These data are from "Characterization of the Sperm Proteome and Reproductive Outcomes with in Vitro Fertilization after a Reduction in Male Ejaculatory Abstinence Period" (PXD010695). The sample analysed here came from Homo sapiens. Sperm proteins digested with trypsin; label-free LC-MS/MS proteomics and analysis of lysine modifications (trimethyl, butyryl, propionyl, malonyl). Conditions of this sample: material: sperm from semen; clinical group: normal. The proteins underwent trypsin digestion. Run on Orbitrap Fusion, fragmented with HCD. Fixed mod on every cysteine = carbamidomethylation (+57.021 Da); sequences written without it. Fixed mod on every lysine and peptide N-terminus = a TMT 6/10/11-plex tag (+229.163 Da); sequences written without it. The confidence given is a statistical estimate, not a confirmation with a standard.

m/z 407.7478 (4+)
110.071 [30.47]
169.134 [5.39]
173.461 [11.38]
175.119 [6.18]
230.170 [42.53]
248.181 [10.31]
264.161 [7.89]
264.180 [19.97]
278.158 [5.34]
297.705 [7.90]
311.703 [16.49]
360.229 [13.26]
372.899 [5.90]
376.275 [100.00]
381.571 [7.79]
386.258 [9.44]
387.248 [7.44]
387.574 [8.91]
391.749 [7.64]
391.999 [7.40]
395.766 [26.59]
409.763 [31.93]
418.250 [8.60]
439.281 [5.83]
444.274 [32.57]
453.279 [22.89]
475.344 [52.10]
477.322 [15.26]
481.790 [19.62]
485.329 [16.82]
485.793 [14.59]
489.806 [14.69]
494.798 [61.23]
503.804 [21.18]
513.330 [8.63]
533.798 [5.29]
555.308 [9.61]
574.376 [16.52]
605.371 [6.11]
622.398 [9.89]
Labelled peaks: 376.275 [y1 +K], 475.344 [y2 +V], 622.398 [b3 +RVH], 311.703 [b3(2+)], 360.229 [b4(2+) +P], 409.763 [b5(2+) +V], 453.279 [b6(2+) +S], 503.804 [b7(2+) +T], 605.371 [b3-NH3], 444.274 [b6-H2O(2+)], 494.798 [b7-H2O(2+)], 391.749 [parent-CH4SO(4+)], 110.071 [Imm-H], 230.170 [cleaved tag], 391.999 [parent-CH4SO(4+) 13C]
Sequence: RVHPVSTM(ox)VK [99%]
Formula: C66[13C]8H128N18[15N]2O18S; Calculated mass: 1626.9645 Da; Precursor error: -1.5 ppm; Explained intensity: 62%; Backbone bonds with an ion: 7 of 9; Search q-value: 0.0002; Residues whose order the peaks leave open: R1-H3